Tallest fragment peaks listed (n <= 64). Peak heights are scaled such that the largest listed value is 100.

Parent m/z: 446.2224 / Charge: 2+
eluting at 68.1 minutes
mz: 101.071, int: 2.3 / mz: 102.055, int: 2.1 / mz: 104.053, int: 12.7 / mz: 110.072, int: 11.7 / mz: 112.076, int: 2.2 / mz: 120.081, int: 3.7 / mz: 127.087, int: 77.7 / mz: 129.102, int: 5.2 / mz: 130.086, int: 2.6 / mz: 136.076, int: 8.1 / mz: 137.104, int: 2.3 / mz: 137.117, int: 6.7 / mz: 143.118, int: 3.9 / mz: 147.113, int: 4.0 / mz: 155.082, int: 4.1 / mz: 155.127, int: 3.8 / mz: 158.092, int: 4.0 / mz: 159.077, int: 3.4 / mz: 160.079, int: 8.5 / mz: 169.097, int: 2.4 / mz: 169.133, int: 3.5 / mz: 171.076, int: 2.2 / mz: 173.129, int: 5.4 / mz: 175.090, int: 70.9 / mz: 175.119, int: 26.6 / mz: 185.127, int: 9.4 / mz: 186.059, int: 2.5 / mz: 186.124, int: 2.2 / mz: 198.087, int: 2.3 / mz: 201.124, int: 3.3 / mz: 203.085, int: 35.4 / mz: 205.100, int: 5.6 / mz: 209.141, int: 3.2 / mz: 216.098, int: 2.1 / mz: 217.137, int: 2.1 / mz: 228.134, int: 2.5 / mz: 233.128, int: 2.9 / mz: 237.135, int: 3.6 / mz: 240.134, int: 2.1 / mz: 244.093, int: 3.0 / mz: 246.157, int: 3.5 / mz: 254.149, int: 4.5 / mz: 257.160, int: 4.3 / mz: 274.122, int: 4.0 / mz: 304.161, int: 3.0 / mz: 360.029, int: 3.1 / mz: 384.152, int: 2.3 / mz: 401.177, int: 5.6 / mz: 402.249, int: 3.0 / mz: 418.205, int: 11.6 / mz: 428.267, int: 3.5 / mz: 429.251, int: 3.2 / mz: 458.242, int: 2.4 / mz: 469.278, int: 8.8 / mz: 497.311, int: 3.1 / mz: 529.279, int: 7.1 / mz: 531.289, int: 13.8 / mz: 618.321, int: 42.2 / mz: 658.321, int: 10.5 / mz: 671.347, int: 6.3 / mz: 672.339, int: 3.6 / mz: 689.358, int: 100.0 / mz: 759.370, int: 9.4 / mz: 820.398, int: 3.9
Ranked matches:
* AMASINER (prob. 99%)
Mods: none
Elemental formula: C35H62N12O13S
Calculated mass: 890.4280 Da
Precursor mass error: +2.5 ppm
Matched intensity: 58%
Backbone bonds with an ion: 7 of 7
From protein: NAD-dependent malic enzyme, mitochondrial (ME2, P23368)
Position in protein: 406-413
Organism: Homo sapiens
Precursor neutral mass: 890.430 Da
Order not fixed by the main ion series: none
Peak annotations: 102.055 [immonium E]; 104.053 [immonium M]; 158.092 [y1-NH3]; 159.077 [internal-AS]; 173.129 [internal-SI-CO]; 175.090 [a2]; 175.119 [y1]; 201.124 [internal-SI]; 203.085 [b2]; 216.098 [internal-NE-CO]; 228.134 [internal-IN]; 244.093 [internal-NE]; 274.122 [b3]; 304.161 [y2]; 401.177 [y3-NH3]; 418.205 [y3]; 531.289 [y4]; 618.321 [y5]; 671.347 [y6-H2O]; 689.358 [y6]; 820.398 [y7]

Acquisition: Organism of origin: Homo sapiens. Sample conditions: material: formalin-fixed paraffin-embedded tumor tissue; clinical group: diffuse large B-cell lymphoma; mixed: patient tumor and super-SILAC cell line standard; extract: tryptic peptides, strong anion exchange fractionation. Digestion enzyme: trypsin. Tandem mass spectra were obtained by HCD.